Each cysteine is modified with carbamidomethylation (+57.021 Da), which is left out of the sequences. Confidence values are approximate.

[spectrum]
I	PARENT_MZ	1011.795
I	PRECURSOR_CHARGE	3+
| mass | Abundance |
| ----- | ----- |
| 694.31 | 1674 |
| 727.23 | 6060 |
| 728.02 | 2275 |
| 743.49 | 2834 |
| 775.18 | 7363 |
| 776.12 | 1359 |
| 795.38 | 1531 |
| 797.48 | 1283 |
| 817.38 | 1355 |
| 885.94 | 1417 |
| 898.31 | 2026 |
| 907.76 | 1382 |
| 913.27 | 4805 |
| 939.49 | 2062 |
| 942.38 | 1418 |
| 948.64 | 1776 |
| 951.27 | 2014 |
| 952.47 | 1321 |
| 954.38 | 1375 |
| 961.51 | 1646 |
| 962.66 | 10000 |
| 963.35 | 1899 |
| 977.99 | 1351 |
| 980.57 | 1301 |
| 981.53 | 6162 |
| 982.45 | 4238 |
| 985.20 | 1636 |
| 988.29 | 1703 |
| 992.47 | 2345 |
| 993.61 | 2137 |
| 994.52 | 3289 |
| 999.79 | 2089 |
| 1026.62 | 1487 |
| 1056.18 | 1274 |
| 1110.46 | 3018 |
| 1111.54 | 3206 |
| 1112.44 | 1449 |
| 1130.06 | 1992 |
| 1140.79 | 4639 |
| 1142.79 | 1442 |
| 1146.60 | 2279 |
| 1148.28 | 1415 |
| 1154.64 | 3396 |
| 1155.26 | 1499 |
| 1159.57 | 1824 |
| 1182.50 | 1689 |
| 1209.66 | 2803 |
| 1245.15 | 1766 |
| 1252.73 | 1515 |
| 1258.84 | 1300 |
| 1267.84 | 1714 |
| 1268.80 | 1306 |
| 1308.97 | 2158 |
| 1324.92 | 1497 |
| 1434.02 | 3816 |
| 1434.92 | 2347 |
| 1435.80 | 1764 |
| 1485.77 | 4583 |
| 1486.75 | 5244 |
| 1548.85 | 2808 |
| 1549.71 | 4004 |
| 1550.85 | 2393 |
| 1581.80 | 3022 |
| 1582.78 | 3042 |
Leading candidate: RETIPEGDEDDEVPELVEGETFEEAAK (0.90)
Formula: C128H197N31O54
Calculated monoisotopic mass: 3032.3622 Da
Matched intensity: 38%
Backbone bonds with an ion: 8 of 26
Source protein: Nascent polypeptide-associated complex subunit beta (KP509_12G089700, A0A8T2TRQ7)
Position in protein: 122-148
Observed mass: 3032.363 Da
Order taken from the database: R1-I4, P5-E6, G7-V13, P14-L16, G19-E20, T21-E23, E24-K27
Annotation:
ion	m/z
y(7)	795.38
y(9)	981.53
y(10)	1110.46
y(11)	1209.66
y(14)	1548.85
y(14)++	775.18
y(21)++	1154.64
y(23)++	1267.84
b(13)	1485.77
b(13)++	743.49
b(16)++	913.27
b(17)++	962.66
b(23)++	1308.97
y(9) 13C	982.45
b(13) 13C	1486.75

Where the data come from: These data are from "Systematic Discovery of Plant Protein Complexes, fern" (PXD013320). The sample was sourced from Ceratopteris richardii. The sample: run type: fraction series; material: frond extract; extract: native extract, size exclusion chromatography. Protein digestion was performed with trypsin. Instrument | Orbitrap Fusion. MS2 resolution: low (0.5 m/z tolerance).